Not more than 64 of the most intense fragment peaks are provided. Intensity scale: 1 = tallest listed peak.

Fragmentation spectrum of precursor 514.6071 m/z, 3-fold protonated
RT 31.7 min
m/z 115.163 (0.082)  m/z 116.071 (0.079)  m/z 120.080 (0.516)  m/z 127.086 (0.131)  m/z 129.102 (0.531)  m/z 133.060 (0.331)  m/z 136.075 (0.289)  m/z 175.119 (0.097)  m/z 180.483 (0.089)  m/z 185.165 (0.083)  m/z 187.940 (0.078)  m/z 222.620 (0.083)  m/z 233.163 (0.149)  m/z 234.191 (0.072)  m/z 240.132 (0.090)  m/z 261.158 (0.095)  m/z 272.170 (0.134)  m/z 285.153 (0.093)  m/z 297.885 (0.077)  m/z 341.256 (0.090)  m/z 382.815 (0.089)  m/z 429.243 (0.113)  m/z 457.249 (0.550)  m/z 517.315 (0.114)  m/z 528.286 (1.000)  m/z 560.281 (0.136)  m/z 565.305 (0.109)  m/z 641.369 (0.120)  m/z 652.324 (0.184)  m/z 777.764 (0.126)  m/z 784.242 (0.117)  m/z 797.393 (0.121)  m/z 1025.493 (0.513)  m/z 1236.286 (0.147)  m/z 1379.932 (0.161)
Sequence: LFKQPDGDLAGQPR
Chance of being right: 99%
Molecular formula: C68H108N20O21
Explained intensity: 48%
Bonds covered: 7 of 13
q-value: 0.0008
Order not shown by the fragments: L1-F2, K3-Q4, P5-D8, G11-Q12
Fragment ions:
120.080 immonium F
175.119 y1
233.163 a2
261.158 b2
272.170 y2
457.249 y4
517.315 b4
528.286 y5
641.369 y6
1025.493 y10

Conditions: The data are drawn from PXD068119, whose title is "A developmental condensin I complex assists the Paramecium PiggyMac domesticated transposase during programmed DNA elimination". Sample organism: Paramecium tetraurelia. Digest: trypsin. Data acquired on timsTOF Pro 2.